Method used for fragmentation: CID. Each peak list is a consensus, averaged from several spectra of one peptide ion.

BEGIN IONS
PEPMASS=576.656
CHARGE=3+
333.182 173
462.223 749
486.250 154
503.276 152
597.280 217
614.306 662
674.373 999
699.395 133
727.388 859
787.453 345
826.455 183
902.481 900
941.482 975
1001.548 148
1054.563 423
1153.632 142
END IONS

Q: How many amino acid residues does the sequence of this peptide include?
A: A total of 15 residues.

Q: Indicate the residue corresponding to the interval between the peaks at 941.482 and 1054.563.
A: They sit 113.081 apart, and that matches leucine or isoleucine (L/I) (residue mass 113.084).

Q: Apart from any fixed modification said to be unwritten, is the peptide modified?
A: Nope.

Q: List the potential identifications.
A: KEDLQLVDLVLESAR [99%]

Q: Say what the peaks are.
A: y3 at 333.182 | y4 at 462.223 | y6 at 674.373 | y7 at 787.453 | y8 at 902.481 | y9 at 1001.548 | b4 at 486.250 | b5 at 614.306 | b6 at 727.388 | b7 at 826.455 | b8 at 941.482 | b9 at 1054.563 | b10 at 1153.632 | b5-NH3 at 597.280 | a6 at 699.395

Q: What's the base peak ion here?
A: m/z 674.373: y6, the last 6 residues (VLESAR), charge 1+.